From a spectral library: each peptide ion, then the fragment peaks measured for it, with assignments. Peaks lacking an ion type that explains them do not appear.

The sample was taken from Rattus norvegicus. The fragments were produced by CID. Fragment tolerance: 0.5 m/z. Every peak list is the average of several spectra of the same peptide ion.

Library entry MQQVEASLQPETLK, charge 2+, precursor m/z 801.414
558.20 = 11 [y10++]
587.40 = 100 [y5]
672.10 = 9 [y12++]
687.20 = 15 [b6]
698.40 = 12 [y6-NH3]
715.40 = 33 [y6]
774.40 = 11 [b7]
792.20 = 29 [precursor-H2O++]
828.50 = 17 [y7]
869.40 = 17 [b8-H2O]
887.40 = 21 [b8]
915.40 = 25 [y8]
916.60 = 9 [y8 M+1]
986.40 = 22 [y9]
997.50 = 12 [b9-H2O]
1015.40 = 52 [b9]
1016.40 = 9 [b9 M+1]
1115.60 = 30 [y10]
1214.50 = 12 [y11]
1342.60 = 12 [y12 or b12]
Certainty: 0.99